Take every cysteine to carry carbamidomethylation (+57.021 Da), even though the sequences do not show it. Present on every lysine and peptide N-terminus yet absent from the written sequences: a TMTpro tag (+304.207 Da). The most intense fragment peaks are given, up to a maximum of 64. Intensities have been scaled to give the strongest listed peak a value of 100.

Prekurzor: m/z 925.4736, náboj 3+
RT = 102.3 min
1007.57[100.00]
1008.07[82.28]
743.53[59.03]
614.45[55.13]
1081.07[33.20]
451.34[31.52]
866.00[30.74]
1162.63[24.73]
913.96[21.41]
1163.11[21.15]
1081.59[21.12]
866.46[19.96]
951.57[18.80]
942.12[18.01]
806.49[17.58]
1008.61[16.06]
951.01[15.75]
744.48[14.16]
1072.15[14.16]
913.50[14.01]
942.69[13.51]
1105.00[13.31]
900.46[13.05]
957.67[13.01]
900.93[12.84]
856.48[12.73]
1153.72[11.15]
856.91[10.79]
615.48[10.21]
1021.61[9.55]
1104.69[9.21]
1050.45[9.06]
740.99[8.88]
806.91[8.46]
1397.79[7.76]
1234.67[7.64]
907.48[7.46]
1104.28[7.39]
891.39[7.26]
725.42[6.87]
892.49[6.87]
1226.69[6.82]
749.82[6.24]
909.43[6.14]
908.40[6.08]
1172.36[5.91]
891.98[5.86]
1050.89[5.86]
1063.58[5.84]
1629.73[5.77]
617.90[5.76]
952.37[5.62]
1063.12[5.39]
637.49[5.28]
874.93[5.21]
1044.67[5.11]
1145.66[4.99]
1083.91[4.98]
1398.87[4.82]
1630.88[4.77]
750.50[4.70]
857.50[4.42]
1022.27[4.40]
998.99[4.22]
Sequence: EM(+15.99)DPVTQLYTMTSTLEYK
P(correct): 0.99
Chemical formula: C110[13C]14H198N22[15N]4O40S2 | Monoisotopic mass: 2773.4051 Da | Error: -2.2 ppm | Source protein: CD166 antigen (ALCAM, Q13740) | Position in protein: 191-208 | Precursor neutral mass: 2773.399 Da | Residues whose order the peaks leave open: E1-V5, Q7-L8, T10-M11
Peak identities: 451.34 = y1+, 614.45 = y2+, 743.53 = y3+, 856.48 = y4+, 957.67 = y5+, 1044.67 = y6+, 1145.66 = y7+, 891.39 = y12++, 942.12 = y13++, 1234.67 = b8+, 1397.79 = b9+, 1629.73 = b11+, 866.00 = b12++, 909.43 = b13++, 1081.07 = b16++, 725.42 = y3-H2O+, 1104.69 = b7-NH3+, 740.99 = b10-H2O++, 806.49 = b11-H2O++, 900.46 = b13-H2O++, 951.01 = b14-H2O++, 1007.57 = b15-H2O++, 1072.15 = b16-H2O++, 1153.72 = b17-H2O++, 615.48 = y2+ isotope, 744.48 = y3+ isotope, 1398.87 = b9+ isotope, 1630.88 = b11+ isotope

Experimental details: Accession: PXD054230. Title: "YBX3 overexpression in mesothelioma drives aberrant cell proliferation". The sample under study is from Homo sapiens. For digestion, trypsin was used. Acquisition: CID on Orbitrap Fusion Lumos. Expect fragment mass errors of up to 0.5 m/z.